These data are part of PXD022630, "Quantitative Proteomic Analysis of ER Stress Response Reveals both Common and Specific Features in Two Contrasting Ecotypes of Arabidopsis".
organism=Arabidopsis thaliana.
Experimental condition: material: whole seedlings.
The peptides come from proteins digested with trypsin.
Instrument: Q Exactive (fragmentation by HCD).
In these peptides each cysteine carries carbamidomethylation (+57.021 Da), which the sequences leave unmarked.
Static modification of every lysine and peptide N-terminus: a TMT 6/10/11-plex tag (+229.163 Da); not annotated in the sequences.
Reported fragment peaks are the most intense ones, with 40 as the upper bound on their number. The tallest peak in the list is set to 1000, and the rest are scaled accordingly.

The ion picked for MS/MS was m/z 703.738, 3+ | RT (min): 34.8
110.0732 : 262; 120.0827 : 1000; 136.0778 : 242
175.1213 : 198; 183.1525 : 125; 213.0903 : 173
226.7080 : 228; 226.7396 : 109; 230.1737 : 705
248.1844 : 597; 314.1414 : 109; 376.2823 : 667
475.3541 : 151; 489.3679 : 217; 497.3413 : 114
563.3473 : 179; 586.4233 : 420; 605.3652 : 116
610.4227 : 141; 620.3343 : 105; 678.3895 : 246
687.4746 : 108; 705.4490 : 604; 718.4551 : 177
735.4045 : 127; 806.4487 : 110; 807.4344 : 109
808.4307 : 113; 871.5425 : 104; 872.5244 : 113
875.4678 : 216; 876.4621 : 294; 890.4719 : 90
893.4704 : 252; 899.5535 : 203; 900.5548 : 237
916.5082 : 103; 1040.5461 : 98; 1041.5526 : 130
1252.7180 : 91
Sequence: YAVN[Deamidated]GASFVAPDTPLK
Est. probability: 99%
Formula: C92[13C]8H155N19[15N]2O28
Monoisotopic mass: 2108.1560 Da
Backbone bonds with an ion: 11 of 15
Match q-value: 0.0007
Observed mass: 2108.192 Da
Order taken from the database: Y1-V3, V9-A10, P11-D12
Peaks accounted for:
110.0732 : 262 [unassigned]; 120.0827 : 1000 [imm F]; 136.0778 : 242 [imm Y]
175.1213 : 198 [unassigned]; 183.1525 : 125 [unassigned]; 213.0903 : 173 [int PD]
226.7080 : 228 [unassigned]; 226.7396 : 109 [unassigned]; 230.1737 : 705 [cleaved tag]
248.1844 : 597 [unassigned]; 314.1414 : 109 [int PDT]; 376.2823 : 667 [y1]
475.3541 : 151 [unassigned]; 489.3679 : 217 [y2]; 497.3413 : 114 [unassigned]
563.3473 : 179 [b3]; 586.4233 : 420 [y3]; 605.3652 : 116 [unassigned]
610.4227 : 141 [unassigned]; 620.3343 : 105 [unassigned]; 678.3895 : 246 [b4]
687.4746 : 108 [y4]; 705.4490 : 604 [unassigned]; 718.4551 : 177 [unassigned]
735.4045 : 127 [b5]; 806.4487 : 110 [b6]; 807.4344 : 109 [unassigned]
808.4307 : 113 [unassigned]; 871.5425 : 104 [unassigned]; 872.5244 : 113 [unassigned]
875.4678 : 216 [b7-H2O]; 876.4621 : 294 [b7-NH3]; 890.4719 : 90 [unassigned]
893.4704 : 252 [b7]; 899.5535 : 203 [y6]; 900.5548 : 237 [unassigned]
916.5082 : 103 [unassigned]; 1040.5461 : 98 [b8]; 1041.5526 : 130 [unassigned]
1252.7180 : 91 [unassigned]